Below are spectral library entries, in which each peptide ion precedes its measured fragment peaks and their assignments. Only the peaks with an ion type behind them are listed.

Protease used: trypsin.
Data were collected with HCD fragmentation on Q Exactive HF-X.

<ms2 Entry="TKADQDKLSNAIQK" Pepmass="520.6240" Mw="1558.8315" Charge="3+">
<mz>129.104 665.860 660.377 230.153 147.115 773.462 258.147 486.941 275.175 130.088 657.347 101.073 257.163 573.338 587.308 514.951 564.318 630.344 586.808 212.141 572.824 563.823 514.622 416.221</mz>
<rel>999 488 190 139 122 118 116 106 95 81 79 71 67 64 64 63 63 59 59 58 51 46 46 45</rel>
<annotation>"y1-H2O" "y12²⁺" "y6" "b2" "y1" "y7" "y2-NH3" "y13³⁺" "y2" "y1-NH3" "y12-NH3²⁺" "Imm-Q" "y2-H2O" "y5" "b11²⁺ isotope" "parent-NH3³⁺" "y10-NH3²⁺" "y11²⁺" "b11²⁺" "b2-H2O" "y10²⁺" "y10-H2O²⁺" "parent-H2O³⁺" "b4"</annotation>
</ms2>
How sure: high, 99%

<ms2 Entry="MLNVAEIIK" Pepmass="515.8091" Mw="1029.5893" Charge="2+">
<mz>217.140 786.481 104.055 573.368 245.135 414.203 899.567 672.438 359.179 147.115 260.200 373.285 314.175 228.137 186.126 502.331 214.121 130.088 129.104 769.455 143.120 285.160 300.159 200.143 413.244 171.116 201.090 882.541 215.142 243.137 427.259</mz>
<rel>999 546 283 215 184 164 139 131 115 96 79 78 66 64 62 55 55 53 47 46 40 29 29 28 27 26 23 22 21 16 14</rel>
<annotation>"a2" "y7" "Imm-M" "y5" "b2" "int NVAE" "y8" "y6" "b3" "y1" "y2" "y3" "int AEI" "int LN" "int NV-CO" "y4" "int NV" "y1-NH3" "y1-H2O" "y7-NH3" "int VA-CO" "int NVA" "int VAE" "int LN-CO" "int VAEI" "int VA" "int AE" "y8-NH3" "int EI-CO" "int EI" "int AEII"</annotation>
</ms2>
How sure: high, 99%

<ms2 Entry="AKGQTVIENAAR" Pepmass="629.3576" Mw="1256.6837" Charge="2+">
<mz>1058.571 873.488 673.371 200.142 593.838 772.443 175.122 560.287 1001.542 431.241 183.115 1041.543 368.200 257.164 129.115 486.274 385.223</mz>
<rel>999 463 435 418 292 271 187 147 146 112 87 84 84 67 58 58 57</rel>
<annotation>"y10" "y8" "y6" "b2" "y11²⁺" "y7" "y1" "y5" "y9" "y4" "b2-NH3" "y10-NH3" "b4-NH3" "b3" "Imm-R" "b5" "b4"</annotation>
</ms2>
How sure: high, 99%

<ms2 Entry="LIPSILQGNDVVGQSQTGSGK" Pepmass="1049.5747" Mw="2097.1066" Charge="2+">
<mz>936.489 849.417 1333.651 298.180 280.169 411.266 948.486 664.335 539.326 199.183 927.978 1574.802 1461.713 449.241 348.192 185.094 1444.688 227.178 1047.555 927.485 524.350 1162.582 383.270 506.340 1276.631 204.137 393.254 577.302 167.084 637.436 291.171 787.905 792.393 765.501 1871.983 242.153 129.104 1443.711 496.355 993.032 1145.564 147.115</mz>
<rel>999 518 386 278 256 244 241 220 191 181 177 160 151 150 144 119 119 107 105 103 100 95 91 69 67 66 61 57 57 53 48 47 42 39 39 31 31 26 26 26 26 25</rel>
<annotation>"y19²⁺" "y9" "y14" "int IPS" "int IPS-H2O" "b4" "y10" "y7" "int PSILQ" "a2" "y19-NH3²⁺" "y16" "y15" "y5" "y4" "int PS" "y15-NH3" "b2" "y11" "y19-H2O²⁺" "b5" "y12" "a4" "b5-H2O" "y13" "y2" "b4-H2O" "y6" "int PS-H2O" "b6" "y3" "y16²⁺" "y8" "b7" "y19" "int LQ" "y1-H2O" "y15-H2O" "a5" "y20²⁺" "y12-NH3" "y1"</annotation>
</ms2>
How sure: high, 99%